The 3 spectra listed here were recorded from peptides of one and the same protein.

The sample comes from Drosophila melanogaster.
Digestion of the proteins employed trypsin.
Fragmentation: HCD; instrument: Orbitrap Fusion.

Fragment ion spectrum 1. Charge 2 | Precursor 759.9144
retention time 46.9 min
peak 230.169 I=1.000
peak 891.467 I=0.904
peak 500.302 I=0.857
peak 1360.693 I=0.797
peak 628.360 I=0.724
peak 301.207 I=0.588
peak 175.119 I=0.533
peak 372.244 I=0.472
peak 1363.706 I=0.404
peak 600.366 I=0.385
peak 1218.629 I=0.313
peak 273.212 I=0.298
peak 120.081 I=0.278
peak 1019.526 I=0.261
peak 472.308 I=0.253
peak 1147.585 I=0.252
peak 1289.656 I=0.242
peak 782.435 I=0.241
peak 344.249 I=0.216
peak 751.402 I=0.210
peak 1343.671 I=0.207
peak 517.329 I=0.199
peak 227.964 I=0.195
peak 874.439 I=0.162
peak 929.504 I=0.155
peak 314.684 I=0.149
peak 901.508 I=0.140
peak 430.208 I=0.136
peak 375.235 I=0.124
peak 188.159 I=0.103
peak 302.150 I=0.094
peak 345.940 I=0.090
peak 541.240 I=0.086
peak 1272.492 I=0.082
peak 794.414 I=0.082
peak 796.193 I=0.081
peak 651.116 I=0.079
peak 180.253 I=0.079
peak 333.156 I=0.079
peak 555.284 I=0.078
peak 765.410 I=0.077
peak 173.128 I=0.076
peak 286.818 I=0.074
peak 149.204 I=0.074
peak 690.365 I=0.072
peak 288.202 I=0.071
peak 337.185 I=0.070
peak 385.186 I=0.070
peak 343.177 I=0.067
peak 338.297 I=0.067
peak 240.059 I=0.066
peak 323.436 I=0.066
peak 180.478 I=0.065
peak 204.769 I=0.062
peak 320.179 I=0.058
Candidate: [TMT6plex]-AAQQPGFQSSLR
ID confidence: 0.99
Annotation: 230.169 [whole tag] | 891.467 [y8] | 500.302 [b3] | 628.360 [b4] | 301.207 [b1] | 175.119 [y1] | 372.244 [b2] | 600.366 [a4] | 1218.629 [y11] | 273.212 [a1] | 120.081 [imm(F)] | 1019.526 [y9] | 472.308 [a3] | 1147.585 [y10] | 782.435 [b6] | 344.249 [a2] | 751.402 [precursor-NH3^2] | 874.439 [y8-NH3] | 929.504 [b7] | 901.508 [a7] | 430.208 [internal QPGF] | 375.235 [y3] | 302.150 [internal PGF] | 794.414 [y7] | 333.156 [internal GFQ] | 765.410 [b6-NH3] | 288.202 [y2]

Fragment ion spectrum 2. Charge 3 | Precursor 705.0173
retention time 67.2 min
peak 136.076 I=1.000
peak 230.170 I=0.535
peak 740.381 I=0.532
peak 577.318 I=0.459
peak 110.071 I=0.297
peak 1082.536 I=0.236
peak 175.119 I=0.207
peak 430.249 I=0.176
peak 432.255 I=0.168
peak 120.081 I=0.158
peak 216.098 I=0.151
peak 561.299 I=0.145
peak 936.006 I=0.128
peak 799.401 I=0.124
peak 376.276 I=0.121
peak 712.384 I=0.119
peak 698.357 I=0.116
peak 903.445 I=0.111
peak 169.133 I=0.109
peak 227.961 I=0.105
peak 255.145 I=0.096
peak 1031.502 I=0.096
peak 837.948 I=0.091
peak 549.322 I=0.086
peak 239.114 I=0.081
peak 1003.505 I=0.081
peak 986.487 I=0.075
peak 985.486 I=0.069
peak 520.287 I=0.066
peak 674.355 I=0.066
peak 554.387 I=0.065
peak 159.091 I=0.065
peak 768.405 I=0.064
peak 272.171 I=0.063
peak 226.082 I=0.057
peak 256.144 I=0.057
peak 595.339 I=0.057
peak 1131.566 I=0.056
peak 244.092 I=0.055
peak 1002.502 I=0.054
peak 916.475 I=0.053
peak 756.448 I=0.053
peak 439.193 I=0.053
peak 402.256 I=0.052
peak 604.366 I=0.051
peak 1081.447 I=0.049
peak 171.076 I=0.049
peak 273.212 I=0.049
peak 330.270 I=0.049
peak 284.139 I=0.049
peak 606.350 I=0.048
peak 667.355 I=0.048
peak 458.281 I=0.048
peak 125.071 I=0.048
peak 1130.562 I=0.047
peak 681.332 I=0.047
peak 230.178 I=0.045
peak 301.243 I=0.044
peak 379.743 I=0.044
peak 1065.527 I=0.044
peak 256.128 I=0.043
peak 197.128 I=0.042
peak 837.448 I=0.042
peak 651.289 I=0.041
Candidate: [TMT6plex]-AEFYYQPWTHEAVSR
ID confidence: 0.99
Annotation: 136.076 [imm(Y)] | 230.170 [whole tag] | 740.381 [b4] | 577.318 [b3] | 110.071 [imm(H)] | 1082.536 [y9] | 175.119 [y1] | 430.249 [b2] | 432.255 [y4] | 120.081 [imm(F)] | 561.299 [y5] | 799.401 [y7] | 712.384 [a4] | 698.357 [y6] | 903.445 [b5] | 1031.502 [b6] | 549.322 [a3] | 239.114 [internal TH] | 1003.505 [a6] | 986.487 [y8 M+1] | 985.486 [y8] | 159.091 [imm(W)] | 256.144 [internal PW-CO] | 439.193 [internal THEA] | 402.256 [a2] | 273.212 [a1] | 284.139 [internal PW] | 681.332 [y6-NH3] | 651.289 [internal PWTHE]

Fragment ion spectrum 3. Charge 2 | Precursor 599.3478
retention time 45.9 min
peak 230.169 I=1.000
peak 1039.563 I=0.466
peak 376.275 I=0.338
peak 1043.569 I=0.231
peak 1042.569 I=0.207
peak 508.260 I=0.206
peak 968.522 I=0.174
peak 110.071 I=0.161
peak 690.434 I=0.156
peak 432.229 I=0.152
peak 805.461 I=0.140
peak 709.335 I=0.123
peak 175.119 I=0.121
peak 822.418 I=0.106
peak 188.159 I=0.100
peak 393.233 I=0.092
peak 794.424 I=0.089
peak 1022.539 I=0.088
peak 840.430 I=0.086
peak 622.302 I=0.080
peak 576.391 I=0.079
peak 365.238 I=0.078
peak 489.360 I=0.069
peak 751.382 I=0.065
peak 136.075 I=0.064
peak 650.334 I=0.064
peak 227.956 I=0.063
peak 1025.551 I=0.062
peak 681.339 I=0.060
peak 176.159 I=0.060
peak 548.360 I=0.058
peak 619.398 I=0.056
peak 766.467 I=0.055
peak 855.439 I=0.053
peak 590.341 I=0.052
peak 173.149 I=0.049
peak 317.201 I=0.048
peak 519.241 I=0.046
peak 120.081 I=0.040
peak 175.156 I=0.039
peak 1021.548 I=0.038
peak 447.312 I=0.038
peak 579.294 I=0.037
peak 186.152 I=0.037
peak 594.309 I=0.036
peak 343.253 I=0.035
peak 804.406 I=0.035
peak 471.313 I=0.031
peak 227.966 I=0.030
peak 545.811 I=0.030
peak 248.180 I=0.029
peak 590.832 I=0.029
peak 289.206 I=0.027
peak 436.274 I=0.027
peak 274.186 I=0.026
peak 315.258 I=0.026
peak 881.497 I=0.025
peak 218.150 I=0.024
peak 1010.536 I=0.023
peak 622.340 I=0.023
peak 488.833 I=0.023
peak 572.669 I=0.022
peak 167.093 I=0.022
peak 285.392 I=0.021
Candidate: [TMT6plex]-SDFATAK[TMT6plex]
ID confidence: 0.99
Annotation: 230.169 [whole tag] | 376.275 [y1] | 432.229 [b2] | 822.418 [b6] | 794.424 [a6] | 751.382 [b5] | 650.334 [b4] | 548.360 [y3] | 619.398 [y4] | 766.467 [y5] | 590.341 [precursor-H2O^2] | 317.201 [b1] | 120.081 [imm(F)] | 447.312 [y2] | 579.294 [b3] | 804.406 [b6-H2O] | 590.832 [precursor-NH3^2] | 289.206 [a1] | 881.497 [y6] | 622.340 [a4]

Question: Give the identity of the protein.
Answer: Brahma-associated protein of 60 kDa (Bap60, Q9VYG2).

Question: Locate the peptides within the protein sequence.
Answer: AAQQPGFQSSLR (77-88), SDFATAK (119-125), AEFYYQPWTHEAVSR (479-493).

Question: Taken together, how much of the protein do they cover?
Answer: Coverage 7% (34/515 residues).